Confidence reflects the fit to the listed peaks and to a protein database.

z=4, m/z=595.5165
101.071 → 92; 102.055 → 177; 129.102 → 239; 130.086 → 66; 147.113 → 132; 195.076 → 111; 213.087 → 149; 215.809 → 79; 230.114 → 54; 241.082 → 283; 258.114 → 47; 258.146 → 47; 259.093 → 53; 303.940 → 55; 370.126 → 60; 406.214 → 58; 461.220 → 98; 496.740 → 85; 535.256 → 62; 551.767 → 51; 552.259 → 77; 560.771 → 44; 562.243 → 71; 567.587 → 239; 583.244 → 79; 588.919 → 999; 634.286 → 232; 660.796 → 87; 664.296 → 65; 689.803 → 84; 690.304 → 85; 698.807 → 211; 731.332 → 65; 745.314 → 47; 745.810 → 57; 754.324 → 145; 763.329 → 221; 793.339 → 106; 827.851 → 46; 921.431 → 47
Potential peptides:
1. QKSDAEEDGVTGSQDEEDSKPK 0.60
Fragment matches:
129.102	y1-H2O+
102.055	imm(E)
147.113	y1+
101.071	a1+
660.796	y12++
130.086	y1-NH3+
230.114	b4++

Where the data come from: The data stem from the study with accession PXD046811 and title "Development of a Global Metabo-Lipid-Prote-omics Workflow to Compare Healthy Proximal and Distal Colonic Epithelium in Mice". The sample originates from Mus musculus. Sample conditions: genotype: wild type; health: healthy. Proteins were cut into peptides with trypsin. Mass spectrometer: Q Exactive HF-X. Fragmentation method: HCD.